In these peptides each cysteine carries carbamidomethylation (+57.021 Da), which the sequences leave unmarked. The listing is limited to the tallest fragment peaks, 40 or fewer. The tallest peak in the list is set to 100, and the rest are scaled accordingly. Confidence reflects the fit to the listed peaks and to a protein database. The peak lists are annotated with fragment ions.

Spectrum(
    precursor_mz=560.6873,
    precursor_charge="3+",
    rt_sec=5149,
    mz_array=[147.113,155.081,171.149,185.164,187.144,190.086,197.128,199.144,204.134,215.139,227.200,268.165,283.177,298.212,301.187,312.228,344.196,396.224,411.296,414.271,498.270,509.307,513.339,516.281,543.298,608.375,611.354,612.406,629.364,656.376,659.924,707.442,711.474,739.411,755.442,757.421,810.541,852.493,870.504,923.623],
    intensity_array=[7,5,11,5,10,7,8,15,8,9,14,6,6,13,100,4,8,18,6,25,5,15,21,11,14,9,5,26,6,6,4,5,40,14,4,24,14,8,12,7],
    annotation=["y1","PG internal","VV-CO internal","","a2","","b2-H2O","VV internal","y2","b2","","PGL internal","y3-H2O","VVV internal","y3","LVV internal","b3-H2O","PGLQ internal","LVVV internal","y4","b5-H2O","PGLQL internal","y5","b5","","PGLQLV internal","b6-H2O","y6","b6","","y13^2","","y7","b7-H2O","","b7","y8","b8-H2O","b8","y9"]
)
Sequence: ITFPGLQLVVVVLPGK [0.99]
Mass error: +0.9 ppm
Backbone bonds with an ion: 13 of 15
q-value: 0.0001
Taxon: Drosophila melanogaster
Precursor neutral mass: 1679.040 Da
Order not shown by the fragments: I1-T2, P4-G5

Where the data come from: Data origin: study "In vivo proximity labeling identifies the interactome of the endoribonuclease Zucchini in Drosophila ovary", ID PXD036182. Source species: Drosophila melanogaster. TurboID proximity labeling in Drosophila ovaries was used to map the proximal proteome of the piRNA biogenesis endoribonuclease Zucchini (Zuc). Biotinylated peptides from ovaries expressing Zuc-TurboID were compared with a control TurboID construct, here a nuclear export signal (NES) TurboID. Experimental condition: material: ovary; genotype: transgenic Zucchini-TurboID; treatment: bait: Zucchini-TurboID; extract: streptavidin-enriched biotinylated peptides. Cleaved with trypsin. MS2 spectra: HCD, acquired on Orbitrap Eclipse.